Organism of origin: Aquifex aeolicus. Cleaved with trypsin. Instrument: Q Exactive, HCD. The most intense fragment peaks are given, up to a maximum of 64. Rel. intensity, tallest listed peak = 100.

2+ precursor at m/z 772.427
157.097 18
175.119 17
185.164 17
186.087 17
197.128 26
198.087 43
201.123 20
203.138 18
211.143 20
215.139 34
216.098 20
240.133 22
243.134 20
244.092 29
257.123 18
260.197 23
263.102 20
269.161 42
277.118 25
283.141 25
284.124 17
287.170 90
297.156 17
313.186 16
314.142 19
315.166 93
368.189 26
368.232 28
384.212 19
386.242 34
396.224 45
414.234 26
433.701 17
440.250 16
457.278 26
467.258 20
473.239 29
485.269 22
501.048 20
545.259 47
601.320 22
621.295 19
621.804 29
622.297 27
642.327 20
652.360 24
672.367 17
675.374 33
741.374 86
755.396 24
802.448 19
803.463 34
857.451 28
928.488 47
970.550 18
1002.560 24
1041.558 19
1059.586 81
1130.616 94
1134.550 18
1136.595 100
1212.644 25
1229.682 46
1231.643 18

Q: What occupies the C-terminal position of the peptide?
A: Alanine (A)

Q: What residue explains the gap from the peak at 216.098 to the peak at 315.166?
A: The match is valine (V): gap 99.068, residue mass 99.068.

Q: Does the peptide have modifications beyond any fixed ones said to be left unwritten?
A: No, nothing to report.

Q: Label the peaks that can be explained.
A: 1130.616 = y12 | 315.166 = b4 | 287.170 = a4 | 1059.586 = y11 | 1229.682 = y13 | 396.224 = b5-H2O | 198.087 = b3-H2O | 803.463 = y7 | 675.374 = y6 | 473.239 = int PVFE | 414.234 = b5 | 457.278 = a6 | 1212.644 = y13-NH3 | 1002.560 = y10 | 485.269 = b6 | 216.098 = b3 | 467.258 = b6-H2O | 1041.558 = y11-H2O | 257.123 = int AGGA | 203.138 = y2 | 186.087 = int AGG | 297.156 = b4-H2O

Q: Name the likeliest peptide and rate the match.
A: GTGVVAGGAAKPVFELA 99%

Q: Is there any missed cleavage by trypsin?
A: It has none.

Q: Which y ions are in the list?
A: y2, y6, y7, y10, y11, y12 and y13.